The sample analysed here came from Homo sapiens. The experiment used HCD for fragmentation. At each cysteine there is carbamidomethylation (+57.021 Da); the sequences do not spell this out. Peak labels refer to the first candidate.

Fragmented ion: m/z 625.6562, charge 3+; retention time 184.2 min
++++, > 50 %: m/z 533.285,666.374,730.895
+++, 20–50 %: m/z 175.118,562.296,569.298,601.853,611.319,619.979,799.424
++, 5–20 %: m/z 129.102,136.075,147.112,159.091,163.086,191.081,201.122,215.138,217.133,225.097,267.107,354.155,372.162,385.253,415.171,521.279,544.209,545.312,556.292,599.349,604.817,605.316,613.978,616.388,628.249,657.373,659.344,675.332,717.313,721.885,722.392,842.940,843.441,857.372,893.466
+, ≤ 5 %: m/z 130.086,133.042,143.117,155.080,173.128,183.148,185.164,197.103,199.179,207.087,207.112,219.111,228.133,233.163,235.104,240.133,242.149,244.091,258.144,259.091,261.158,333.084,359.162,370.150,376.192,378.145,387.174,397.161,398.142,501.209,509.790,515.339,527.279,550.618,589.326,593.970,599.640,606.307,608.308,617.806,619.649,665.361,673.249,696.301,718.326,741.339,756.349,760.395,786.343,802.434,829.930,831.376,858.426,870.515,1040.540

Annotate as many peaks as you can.
175.12,y1 +R
515.34,y4 +ALR
616.39,y5 +T
509.79,y9 2+
545.31,y10 2+ +A
601.85,y11 2+ +I
666.37,y12 2+ +E
730.90,y13 2+ +E
799.42,y14 2+ +H
533.29,y14 3+
842.94,y15 2+ +S
562.30,y15 3+
191.08,b1 +[Carbamyl]-F
415.17,b3 +SH
544.21,b4 +E
673.25,b5 +E
786.34,b6 +I
857.37,b7 +A
870.52,y8-NH3
657.37,y12-H2O 2+
721.89,y13-H2O 2+
397.16,b3-H2O
163.09,a1
387.17,a3
619.65,precursor-H2O 3+
619.98,precursor-NH3 3+
173.13,TV-CO internal
197.10,SH-CO internal
201.12,TV internal
207.09,SH-H2O internal
225.10,SH internal
259.09,EE internal
267.11,HE internal
722.39,y13-H2O 2+ 13C
843.44,y15 2+ 13C

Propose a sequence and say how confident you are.
[Carbamyl]-FSHEEIAMATVTALRR (firm, 99%)